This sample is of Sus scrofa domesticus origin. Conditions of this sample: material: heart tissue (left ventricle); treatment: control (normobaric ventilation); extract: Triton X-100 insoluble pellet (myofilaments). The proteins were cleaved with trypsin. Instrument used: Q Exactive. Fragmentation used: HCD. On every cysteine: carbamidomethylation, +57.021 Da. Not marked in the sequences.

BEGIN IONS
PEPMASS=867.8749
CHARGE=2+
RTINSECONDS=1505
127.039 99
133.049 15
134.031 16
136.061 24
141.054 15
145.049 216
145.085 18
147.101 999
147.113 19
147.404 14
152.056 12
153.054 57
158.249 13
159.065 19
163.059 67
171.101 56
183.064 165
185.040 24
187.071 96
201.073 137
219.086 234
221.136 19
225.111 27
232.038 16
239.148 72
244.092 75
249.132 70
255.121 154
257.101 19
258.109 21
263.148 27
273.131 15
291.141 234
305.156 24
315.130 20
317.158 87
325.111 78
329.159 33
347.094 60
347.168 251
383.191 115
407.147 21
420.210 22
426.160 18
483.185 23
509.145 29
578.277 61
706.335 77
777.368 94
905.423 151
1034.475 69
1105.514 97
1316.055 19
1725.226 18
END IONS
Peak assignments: 147.113 -> y1, 258.109 -> b3, 420.210 -> y4, 426.160 -> b5-H2O, 483.185 -> b6-H2O, 578.277 -> y6, 706.335 -> y8, 777.368 -> y9, 905.423 -> y11, 1034.475 -> y12, 1105.514 -> y13
Possible sequences: {"EAGEGGEAEGAAGASAEGSK": 0.90}
Mods: none
Formula: C67H107N21O33
Residues whose order the peaks leave open: E1-G3, E4-E7, G10-A11, G13-A14, S15-A16, E17-S19